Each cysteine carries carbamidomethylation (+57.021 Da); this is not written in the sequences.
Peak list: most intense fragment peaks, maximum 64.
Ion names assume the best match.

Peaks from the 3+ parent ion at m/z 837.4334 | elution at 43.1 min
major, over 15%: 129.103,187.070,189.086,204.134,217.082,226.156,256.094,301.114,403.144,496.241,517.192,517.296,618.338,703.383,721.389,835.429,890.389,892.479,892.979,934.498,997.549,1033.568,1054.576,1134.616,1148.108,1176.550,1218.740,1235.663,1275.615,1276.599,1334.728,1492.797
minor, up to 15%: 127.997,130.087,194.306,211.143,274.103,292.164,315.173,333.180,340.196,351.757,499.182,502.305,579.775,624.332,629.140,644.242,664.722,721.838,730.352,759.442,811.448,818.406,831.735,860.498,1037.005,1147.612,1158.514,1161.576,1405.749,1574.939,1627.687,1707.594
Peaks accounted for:
mz,ion
721.39,y6
934.50,y8
997.55,y18^2+
835.43,y7
1235.66,y11
1176.55,b11
256.09,b3-H2O
1134.62,y10
189.09,a2
1148.11,y21^2+ iso1
204.13,y2
1033.57,y9
129.10,y1-H2O
217.08,b2
517.19,b5
1492.80,y14
403.14,b4
703.38,y13^2+
226.16,PK internal
892.98,y16^2+ iso1
1334.73,y12
496.24,y4
517.30,y9^2+
1054.58,y19^2+
301.11,GEN internal
187.07,GE internal
890.39,b8
1275.62,b12
618.34,y11^2+
892.48,y16^2+
274.10,b3
292.16,YK internal
1147.61,y21^2+
499.18,b5-H2O
579.78,b11-H2O^2+
333.18,y3
730.35,b14-H2O^2+
211.14,PI internal
1405.75,y13
818.41,y7-NH3
502.31,PIYK internal
340.20,NPK internal
624.33,y5
130.09,y1-NH3
Peptide matches:
  DTGENPIYKSAVTTVVNPKYEGK | 99%
Calculated monoisotopic mass: 2509.2700 Da
Intensity explained: 84%
Cleavages seen: 19 of 22
Organism: Homo sapiens
Neutral mass: 2509.278 Da
Stretches of unproven order: D1-T2, P6-I7, G22-K23

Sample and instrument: The sample analysed here came from Homo sapiens. Fragmentation by HCD.